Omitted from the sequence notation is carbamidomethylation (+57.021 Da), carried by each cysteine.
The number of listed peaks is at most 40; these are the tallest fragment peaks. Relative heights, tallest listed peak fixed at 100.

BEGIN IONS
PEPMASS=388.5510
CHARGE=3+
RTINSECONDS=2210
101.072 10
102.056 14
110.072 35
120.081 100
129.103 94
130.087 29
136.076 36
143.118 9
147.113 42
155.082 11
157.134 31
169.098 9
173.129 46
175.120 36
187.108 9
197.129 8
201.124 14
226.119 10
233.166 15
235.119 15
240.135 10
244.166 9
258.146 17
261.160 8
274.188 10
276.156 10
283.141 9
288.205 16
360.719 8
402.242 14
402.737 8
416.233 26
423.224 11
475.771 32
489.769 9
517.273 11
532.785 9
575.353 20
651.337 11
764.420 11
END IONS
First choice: VGDKIEVFEK
Estimated probability: 99%
PTMs: none
Chemical formula: C53H86N12O17
Calculated monoisotopic mass: 1162.6234 Da
Matched intensity: 42%
Backbone bonds with an ion: 6 of 9
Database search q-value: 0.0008
Measured neutral mass: 1162.631 Da
Residues the ladder does not order: G2-K4, E6-V7
Fragment annotation:
- 102.056: immonium E
- 120.081: immonium F
- 129.103: a2
- 130.087: y1-NH3
- 147.113: y1
- 258.146: y2-H2O
- 276.156: y2
- 423.224: y3
- 532.785: y9++
- 651.337: y5
- 764.420: y6

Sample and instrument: The proteins were cleaved with trypsin. The instrument in this experiment was Q Exactive; ions were fragmented by HCD.